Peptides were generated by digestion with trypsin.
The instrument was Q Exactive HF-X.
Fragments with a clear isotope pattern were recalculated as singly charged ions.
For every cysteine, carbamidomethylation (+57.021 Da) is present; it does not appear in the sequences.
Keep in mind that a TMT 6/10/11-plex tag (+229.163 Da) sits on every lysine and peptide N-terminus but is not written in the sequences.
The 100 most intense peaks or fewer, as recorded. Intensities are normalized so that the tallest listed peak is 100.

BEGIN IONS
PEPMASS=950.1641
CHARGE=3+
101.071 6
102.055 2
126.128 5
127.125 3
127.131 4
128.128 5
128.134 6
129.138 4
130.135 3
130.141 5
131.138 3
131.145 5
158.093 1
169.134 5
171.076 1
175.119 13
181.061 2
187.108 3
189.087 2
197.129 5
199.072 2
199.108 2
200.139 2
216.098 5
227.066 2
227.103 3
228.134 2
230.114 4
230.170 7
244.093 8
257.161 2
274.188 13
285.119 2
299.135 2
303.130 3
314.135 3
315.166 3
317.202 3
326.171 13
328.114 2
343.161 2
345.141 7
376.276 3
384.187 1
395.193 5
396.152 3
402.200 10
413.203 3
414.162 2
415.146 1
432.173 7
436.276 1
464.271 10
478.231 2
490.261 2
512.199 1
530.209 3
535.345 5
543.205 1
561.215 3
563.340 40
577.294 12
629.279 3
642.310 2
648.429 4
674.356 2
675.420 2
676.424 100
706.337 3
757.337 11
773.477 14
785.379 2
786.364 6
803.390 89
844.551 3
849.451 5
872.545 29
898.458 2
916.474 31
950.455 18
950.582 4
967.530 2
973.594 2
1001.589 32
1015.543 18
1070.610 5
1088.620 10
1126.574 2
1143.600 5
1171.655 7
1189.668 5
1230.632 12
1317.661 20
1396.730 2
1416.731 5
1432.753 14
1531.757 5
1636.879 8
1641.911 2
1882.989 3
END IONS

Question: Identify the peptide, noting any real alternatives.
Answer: SFVLPVESTQDVSSQVIPESSEVR
Match probability: 0.99
Next best: none

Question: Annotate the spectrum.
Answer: 175.119 y1+, 274.188 y2+, 490.261 y4+, 577.294 y5+, 706.337 y6+, 803.390 y7+, 402.200 y7++, 916.474 y8+, 1015.543 y9+, 1143.600 y10+, 1230.632 y11+, 1317.661 y12+, 1416.731 y13+, 1531.757 y14+, 317.202 b1+, 464.271 b2+, 563.340 b3+, 676.424 b4+, 773.477 b5+, 872.545 b6+, 1001.589 b7+, 1088.620 b8+, 1189.668 b9+, 1432.753 b11+, 158.093 y1-NH3+, 257.161 y2-NH3+, 785.379 y7-H2O+, 786.364 y7-NH3+, 898.458 y8-H2O+, 1126.574 y10-NH3+, 1070.610 b8-H2O+, 1171.655 b9-H2O+, 436.276 a2+, 535.345 a3+, 648.429 a4+, 844.551 a6+, 973.594 a7+, 169.134 int PV-CO, 171.076 int ST-H2O, 187.108 int VS, 189.087 int ST, 197.129 int PV, 199.108 int PE-CO, 200.139 int QV-CO, 216.098 int SQ, 227.103 int PE, 228.134 int QV, 230.114 int TQ, 244.093 int QD, 285.119 int SSQ-H2O, 303.130 int SSQ, 314.135 int PES, 315.166 int SQV, 326.171 int PVE, 343.161 int QDV, 345.141 int TQD, 413.203 int PVES, 432.173 int STQD, 530.209 int PESSE, 629.279 int PESSEV, 642.310 int PVESTQ, 101.071 immonium Q, 102.055 immonium E, 230.170 cleaved tag, 126.128 reporter ion, 127.125 reporter ion, 127.131 reporter ion, 128.128 reporter ion, 128.134 reporter ion, 129.138 reporter ion, 130.135 reporter ion, 130.141 reporter ion, 131.138 reporter ion, 131.145 reporter ion

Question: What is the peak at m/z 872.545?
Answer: At m/z 872.545: b6+, corresponding to the first 6 residues (SFVLPV), charge 1+.